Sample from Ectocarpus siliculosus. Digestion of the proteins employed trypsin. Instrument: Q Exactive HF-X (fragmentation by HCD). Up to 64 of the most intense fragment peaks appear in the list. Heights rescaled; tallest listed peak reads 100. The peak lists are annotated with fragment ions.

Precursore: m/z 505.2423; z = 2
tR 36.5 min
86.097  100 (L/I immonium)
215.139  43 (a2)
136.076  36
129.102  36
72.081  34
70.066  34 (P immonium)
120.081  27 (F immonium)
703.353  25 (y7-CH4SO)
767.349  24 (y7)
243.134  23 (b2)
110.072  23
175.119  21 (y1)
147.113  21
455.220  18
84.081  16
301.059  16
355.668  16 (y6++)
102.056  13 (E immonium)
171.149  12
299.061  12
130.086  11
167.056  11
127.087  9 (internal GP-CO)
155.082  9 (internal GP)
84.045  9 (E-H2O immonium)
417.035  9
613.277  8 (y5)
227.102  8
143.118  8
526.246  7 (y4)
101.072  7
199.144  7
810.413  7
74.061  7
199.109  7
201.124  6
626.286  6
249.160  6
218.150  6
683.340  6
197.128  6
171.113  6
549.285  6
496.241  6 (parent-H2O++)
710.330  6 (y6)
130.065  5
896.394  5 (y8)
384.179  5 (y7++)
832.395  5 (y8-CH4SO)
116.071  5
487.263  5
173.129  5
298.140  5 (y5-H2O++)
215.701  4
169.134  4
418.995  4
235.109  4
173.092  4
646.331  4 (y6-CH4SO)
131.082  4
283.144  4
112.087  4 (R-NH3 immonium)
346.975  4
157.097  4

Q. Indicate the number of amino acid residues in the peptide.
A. Peptide length = 9 residues.

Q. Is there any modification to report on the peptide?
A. Yes. Modification list: oxidation on M8.

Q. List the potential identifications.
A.
1. IEGPSGFM(+15.99)R, 99%

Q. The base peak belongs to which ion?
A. mz=86.097; ion=L/I immonium; description=the immonium ion of leucine or isoleucine

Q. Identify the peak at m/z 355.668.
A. You are looking at y6++ at m/z 355.668, which corresponds to the last 6 residues (PSGFMR), charge 2+.

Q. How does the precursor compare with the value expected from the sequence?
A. The calculated m/z comes out at 505.2422, for an error of +0.2 ppm.